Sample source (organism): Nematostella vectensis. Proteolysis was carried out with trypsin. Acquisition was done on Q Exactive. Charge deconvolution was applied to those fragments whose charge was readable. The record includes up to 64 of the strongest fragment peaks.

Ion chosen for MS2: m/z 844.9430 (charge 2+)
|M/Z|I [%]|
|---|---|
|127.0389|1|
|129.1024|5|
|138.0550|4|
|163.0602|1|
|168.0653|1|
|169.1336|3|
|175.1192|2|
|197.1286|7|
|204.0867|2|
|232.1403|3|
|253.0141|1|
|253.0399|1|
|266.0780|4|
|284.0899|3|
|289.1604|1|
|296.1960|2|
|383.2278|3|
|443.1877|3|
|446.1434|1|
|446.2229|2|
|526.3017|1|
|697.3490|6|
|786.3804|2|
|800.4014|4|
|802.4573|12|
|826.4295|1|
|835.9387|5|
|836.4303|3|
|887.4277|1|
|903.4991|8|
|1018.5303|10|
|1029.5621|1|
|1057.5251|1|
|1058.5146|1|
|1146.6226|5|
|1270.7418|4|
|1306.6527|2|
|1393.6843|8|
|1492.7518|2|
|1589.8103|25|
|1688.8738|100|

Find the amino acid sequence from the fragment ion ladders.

Taking the precursor at m/z 844.9430 with its charge of 2+, we get a neutral mass of 1687.871 Da.

y-ion series, C-terminus onward, starting at 19.018 (water plus a proton):
y1 175.1192: +156.1014 = R
y2 289.1604: +114.0412 = N
y 802.4573: +513.2969 = an unresolved gap
y 903.4991: +101.0418 = T
y 1018.5303: +115.0312 = D
y 1146.6226: +128.0923 = K
y 1306.6527: +160.0301 = C(+57.02)
y 1393.6843: +87.0316 = S
y 1492.7518: +99.0675 = V
y 1589.8103: +97.0585 = P
Gap between the last y ion and the whole peptide (MH+): 99.07 = V

b-ion ladder, read starting at the N-terminus, from a single proton (1.007):
b2 197.1286: +196.1213 = a gap consistent with P + V
b3 296.1960: +99.0674 = V
b4 383.2278: +87.0318 = S
b 786.3804: +403.1526 = an unresolved gap
b 887.4277: +101.0473 = T

So far the sequence reads VPVSC(cam)KDT[513.2969 Da]NR, with masses in place of the unread parts.

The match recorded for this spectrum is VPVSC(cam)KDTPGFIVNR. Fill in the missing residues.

Gap 513.2969 -> PGFIV (513.295)
The peptide's calculated mass is 1687.872 Da.

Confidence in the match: very high
Explained peaks:
1688.87	precursor
1589.81	y14
802.46	y7
1018.53	y9
903.50	y8
1393.68	y12
197.13	b2
697.35	y12++
835.94	precursor-H2O++
1146.62	y10
836.43	precursor-NH3++
169.13	a2
383.23	b4
1492.75	y13
175.12	y1
1306.65	y11
786.38	b7
296.20	b3
289.16	y2
887.43	b8